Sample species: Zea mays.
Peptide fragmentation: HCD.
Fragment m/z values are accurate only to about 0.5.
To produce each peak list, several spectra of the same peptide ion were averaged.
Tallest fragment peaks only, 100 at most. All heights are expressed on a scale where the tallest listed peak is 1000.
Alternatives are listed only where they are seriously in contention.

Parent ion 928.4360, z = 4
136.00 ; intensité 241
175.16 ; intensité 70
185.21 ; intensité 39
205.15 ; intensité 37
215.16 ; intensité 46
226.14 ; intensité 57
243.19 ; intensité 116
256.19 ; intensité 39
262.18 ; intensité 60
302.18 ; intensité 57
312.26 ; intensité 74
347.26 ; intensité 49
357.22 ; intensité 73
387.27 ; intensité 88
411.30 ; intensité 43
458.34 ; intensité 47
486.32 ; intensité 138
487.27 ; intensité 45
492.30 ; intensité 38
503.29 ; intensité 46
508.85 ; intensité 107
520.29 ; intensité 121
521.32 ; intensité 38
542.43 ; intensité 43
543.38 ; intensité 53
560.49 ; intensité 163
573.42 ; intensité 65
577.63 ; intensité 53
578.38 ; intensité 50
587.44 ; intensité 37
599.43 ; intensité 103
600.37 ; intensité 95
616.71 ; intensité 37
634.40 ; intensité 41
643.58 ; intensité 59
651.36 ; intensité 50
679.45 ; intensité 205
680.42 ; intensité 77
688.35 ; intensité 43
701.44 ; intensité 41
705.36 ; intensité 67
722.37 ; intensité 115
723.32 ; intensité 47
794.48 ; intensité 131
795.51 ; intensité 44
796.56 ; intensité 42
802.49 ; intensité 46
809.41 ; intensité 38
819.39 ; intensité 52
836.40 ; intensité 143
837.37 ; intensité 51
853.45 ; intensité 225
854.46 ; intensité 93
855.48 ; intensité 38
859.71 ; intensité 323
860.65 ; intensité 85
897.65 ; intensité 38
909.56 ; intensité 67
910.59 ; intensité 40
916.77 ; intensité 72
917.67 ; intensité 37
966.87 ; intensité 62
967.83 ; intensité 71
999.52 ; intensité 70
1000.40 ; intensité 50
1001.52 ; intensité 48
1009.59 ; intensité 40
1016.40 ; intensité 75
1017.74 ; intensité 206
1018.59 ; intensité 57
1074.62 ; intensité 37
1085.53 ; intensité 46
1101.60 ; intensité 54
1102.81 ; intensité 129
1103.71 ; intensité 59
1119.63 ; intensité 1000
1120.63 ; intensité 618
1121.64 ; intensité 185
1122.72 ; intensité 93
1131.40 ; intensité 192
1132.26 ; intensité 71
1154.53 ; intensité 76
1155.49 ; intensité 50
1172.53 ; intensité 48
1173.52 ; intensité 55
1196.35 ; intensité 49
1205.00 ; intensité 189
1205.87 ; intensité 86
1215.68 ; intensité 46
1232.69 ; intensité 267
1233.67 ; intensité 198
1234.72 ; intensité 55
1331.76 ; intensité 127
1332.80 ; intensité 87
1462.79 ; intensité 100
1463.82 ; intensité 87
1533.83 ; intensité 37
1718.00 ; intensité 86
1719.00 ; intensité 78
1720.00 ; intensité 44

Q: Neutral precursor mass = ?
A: Using (m/z − 1.00728) × 4, the mass is 3709.715 Da.

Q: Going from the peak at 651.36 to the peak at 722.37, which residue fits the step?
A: Subtraction gives 71.01, which matches the residue mass of alanine (A) (71.04).

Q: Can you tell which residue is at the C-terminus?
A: It is arginine (R).

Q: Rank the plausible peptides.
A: NQNYMAMYSSIFGGITTNPSAMVIPIDDHMVHR
Match confidence: 0.99

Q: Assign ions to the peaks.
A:
175.16 → y1 +R
312.26 → y2 +H
411.30 → y3 +V
542.43 → y4 +M
679.45 → y5 +H
794.48 → y6 +D
909.56 → y7 +D
1119.63 → y9 +PI
560.49 → y9 2+
1232.69 → y10 +I
1331.76 → y11 +V
1462.79 → y12 +M
1533.83 → y13 +A
1718.00 → y15 +PS
859.71 → y15 2+
916.77 → y16 2+ +N
1017.74 → y18 2+ +TT
1102.81 → y20 2+ +GI
1131.40 → y21 2+ +G
1205.00 → y22 2+ +F
243.19 → b2 +NQ
357.22 → b3 +N
520.29 → b4 +Y
651.36 → b5 +M
722.37 → b6 +A
853.45 → b7 +M
1016.40 → b8 +Y
508.85 → b8 2+
1101.60 → y9-H2O
1215.68 → y10-NH3
226.14 → b2-NH3
503.29 → b4-NH3
705.36 → b6-NH3
836.40 → b7-NH3
999.52 → b8-NH3
1085.53 → b9-H2O
1172.53 → b10-H2O
1173.52 → b10-NH3
215.16 → a2
492.30 → a4
136.00 → imm Y
521.32 → b4 iso1
680.42 → y5 iso1
723.32 → b6 iso1
795.51 → y6 iso1
837.37 → b7-NH3 iso1
854.46 → b7 iso1
910.59 → y7 iso1
1000.40 → b8-NH3 iso1
1120.63 → y9 iso1
1233.67 → y10 iso1
1332.80 → y11 iso1
1463.82 → y12 iso1
1719.00 → y15 iso1

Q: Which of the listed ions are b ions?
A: b2, b3, b4, b5, b6, b7 and b8.